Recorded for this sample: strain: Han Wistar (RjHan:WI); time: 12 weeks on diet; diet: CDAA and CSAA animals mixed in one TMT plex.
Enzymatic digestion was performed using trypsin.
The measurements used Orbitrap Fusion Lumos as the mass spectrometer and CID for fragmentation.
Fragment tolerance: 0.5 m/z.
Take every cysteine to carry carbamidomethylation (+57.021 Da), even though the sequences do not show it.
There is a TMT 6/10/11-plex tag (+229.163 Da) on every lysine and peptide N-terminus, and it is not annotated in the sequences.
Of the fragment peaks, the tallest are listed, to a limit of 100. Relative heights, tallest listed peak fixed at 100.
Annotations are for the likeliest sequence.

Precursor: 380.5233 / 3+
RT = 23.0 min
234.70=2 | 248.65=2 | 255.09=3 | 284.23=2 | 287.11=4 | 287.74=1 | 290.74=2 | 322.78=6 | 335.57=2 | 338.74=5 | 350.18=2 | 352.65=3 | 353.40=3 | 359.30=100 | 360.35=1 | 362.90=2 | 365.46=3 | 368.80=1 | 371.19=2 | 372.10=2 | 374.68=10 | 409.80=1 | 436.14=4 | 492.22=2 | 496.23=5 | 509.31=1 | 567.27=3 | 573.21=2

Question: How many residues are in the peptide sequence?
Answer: Number of residues: 7.

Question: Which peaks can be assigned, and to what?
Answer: y3 +NM[Oxidation]R 436.14, y4 +H 573.21, y4++ 287.11, b1 +E 359.30, b2 +H 496.23, b2++ 248.65, b3 +A 567.27, b4++ +H 352.65, p-H2O+++ 374.68, b1 iso1 360.35

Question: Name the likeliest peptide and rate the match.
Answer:
* EHAHNM[Oxidation]R (confidence 0.95)